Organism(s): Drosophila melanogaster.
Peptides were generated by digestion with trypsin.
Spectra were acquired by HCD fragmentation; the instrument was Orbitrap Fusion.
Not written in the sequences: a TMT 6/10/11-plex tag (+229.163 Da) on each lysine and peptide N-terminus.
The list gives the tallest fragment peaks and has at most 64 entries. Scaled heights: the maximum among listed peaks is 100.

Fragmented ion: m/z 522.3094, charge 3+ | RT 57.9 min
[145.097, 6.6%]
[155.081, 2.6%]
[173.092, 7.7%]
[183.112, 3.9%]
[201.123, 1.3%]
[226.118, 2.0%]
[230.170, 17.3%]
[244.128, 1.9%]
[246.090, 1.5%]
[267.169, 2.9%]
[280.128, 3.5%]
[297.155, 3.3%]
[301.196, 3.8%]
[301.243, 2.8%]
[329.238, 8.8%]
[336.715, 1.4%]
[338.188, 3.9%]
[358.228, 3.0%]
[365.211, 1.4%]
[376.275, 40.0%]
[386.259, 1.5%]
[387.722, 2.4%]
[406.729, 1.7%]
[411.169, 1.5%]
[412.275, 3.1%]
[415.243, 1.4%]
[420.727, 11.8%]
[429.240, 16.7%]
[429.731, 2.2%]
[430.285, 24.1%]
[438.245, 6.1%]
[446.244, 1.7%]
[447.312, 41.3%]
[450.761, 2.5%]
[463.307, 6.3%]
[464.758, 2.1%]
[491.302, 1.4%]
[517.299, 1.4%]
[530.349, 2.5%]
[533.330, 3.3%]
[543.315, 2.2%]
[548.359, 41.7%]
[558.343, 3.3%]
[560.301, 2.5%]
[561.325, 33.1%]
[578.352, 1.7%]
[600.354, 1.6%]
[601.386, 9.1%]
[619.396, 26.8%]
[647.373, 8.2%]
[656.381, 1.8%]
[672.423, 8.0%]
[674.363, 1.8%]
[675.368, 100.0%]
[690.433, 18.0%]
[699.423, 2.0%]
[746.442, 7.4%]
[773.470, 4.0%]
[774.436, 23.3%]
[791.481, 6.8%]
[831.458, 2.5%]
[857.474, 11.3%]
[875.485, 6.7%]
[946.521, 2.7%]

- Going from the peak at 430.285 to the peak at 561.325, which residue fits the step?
  A residue mass of 131.040, that of methionine (M), matches the observed gap of 131.040.

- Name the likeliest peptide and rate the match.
  VTMNVTAATAK
Probability correct: 99%

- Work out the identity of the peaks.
  376.275 (y1); 447.312 (y2); 548.359 (y3); 619.396 (y4); 690.433 (y5); 791.481 (y6); 329.238 (b1); 430.285 (b2); 561.325 (b3); 675.368 (b4); 774.436 (b5); 875.485 (b6); 946.521 (b7); 530.349 (y3-H2O); 601.386 (y4-H2O); 301.196 (y4-H2O++); 672.423 (y5-H2O); 336.715 (y5-H2O++); 773.470 (y6-H2O); 412.275 (b2-H2O); 543.315 (b3-H2O); 857.474 (b6-H2O); 301.243 (a1); 533.330 (a3); 647.373 (a4); 746.442 (a5); 145.097 (int TA-CO); 155.081 (int TA-H2O); 173.092 (int TA); 183.112 (int VT-H2O); 201.123 (int VT); 226.118 (int TAA-H2O); 244.128 (int TAA); 246.090 (int MN); 230.170 (cleaved tag)